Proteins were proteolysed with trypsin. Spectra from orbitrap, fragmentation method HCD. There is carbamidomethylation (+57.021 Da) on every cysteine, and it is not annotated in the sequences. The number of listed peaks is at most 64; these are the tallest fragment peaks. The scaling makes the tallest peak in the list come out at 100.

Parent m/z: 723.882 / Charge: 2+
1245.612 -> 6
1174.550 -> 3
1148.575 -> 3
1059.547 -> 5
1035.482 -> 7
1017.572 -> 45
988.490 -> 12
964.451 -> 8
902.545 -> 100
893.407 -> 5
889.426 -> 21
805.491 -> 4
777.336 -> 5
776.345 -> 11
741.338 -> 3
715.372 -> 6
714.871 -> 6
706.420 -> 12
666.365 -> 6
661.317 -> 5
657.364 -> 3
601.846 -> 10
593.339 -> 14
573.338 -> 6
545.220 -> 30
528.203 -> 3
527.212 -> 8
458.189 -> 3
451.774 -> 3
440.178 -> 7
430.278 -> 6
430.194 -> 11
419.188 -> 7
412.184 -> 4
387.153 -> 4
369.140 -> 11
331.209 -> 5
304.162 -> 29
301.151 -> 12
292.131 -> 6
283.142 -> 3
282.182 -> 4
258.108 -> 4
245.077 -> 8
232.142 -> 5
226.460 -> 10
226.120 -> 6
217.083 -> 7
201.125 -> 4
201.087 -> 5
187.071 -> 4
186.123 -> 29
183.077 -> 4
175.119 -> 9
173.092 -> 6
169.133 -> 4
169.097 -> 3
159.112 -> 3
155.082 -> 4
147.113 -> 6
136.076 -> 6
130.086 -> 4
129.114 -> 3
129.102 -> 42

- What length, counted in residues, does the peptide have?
  The peptide has 13 residues.

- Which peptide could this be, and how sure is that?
  DEGKDPVLYVVGR
Confidence: very high, 99%
Other contenders: none

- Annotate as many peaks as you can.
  [(175.119, "y1"), (232.142, "y2"), (331.209, "y3"), (430.278, "y4"), (593.339, "y5"), (706.420, "y6"), (805.491, "y7"), (902.545, "y8"), (451.774, "y8++"), (1017.572, "y9"), (573.338, "y10++"), (601.846, "y11++"), (666.365, "y12++"), (245.077, "b2"), (430.194, "b4"), (545.220, "b5"), (741.338, "b7"), (657.364, "y12-H2O++"), (412.184, "b4-H2O"), (527.212, "b5-H2O"), (217.083, "a2"), (714.871, "precursor-H2O++"), (715.372, "precursor-NH3++"), (186.123, "GK internal"), (187.071, "EG internal"), (301.151, "GKD internal"), (129.114, "imm(R)"), (136.076, "imm(Y)")]
Probably co-isolated: VTVIAAGFDSAGPSR (2+, m/z 724.38): b2 201.125, y9 893.407, y10 964.451, y11 1035.482, y12 1148.575